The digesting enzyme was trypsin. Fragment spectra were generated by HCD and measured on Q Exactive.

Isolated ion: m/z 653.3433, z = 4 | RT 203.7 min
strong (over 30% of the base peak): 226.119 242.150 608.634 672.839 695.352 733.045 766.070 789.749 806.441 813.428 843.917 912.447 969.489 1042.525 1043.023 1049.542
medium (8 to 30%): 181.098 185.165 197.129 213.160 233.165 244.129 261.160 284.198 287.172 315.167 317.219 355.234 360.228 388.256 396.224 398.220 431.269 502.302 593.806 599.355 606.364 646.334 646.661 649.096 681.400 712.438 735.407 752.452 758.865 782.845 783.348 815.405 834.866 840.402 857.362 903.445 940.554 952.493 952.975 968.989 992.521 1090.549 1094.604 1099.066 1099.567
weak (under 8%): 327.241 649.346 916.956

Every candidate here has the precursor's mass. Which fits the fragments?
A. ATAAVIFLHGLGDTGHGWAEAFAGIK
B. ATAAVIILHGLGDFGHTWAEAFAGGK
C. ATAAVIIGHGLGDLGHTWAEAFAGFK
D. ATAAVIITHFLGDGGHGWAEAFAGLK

Candidate A: ATAAVIFLHGLGDTGHGWAEAFAGIK.

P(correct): 0.99
Annotation: internal VI-CO = 185.17; internal VI = 213.16; b3-H2O = 226.12; internal IF-CO = 233.17; internal AAV = 242.15; b3 = 244.13; internal IF = 261.16; internal AVI = 284.20; a4 = 287.17; b4 = 315.17; y3 = 317.22; internal AAVI = 355.23; internal VIF = 360.23; y4 = 388.26; b5-H2O = 396.22; internal FLH = 398.22; internal AVIF = 431.27; y11^2 = 593.81; y6 = 606.36; y18^3 = 608.63; y19^3 = 646.33; y13^2 = 672.84; y20^3 = 695.35; y21^3 = 733.05; y7 = 735.41; y15^2 = 758.87; y22^3 = 766.07; y23^3 = 789.75; y8 = 806.44; y24^3 = 813.43; y16^2 = 815.41; y17^2 = 843.92; y18-H2O^2 = 903.45; y18^2 = 912.45; y19^2 = 968.99; y19^2+i = 969.49; y9 = 992.52; y20^2 = 1042.53; y20^2+i = 1043.02; y10 = 1049.54; y21-NH3^2 = 1090.55; y21^2 = 1099.07; y21^2+i = 1099.57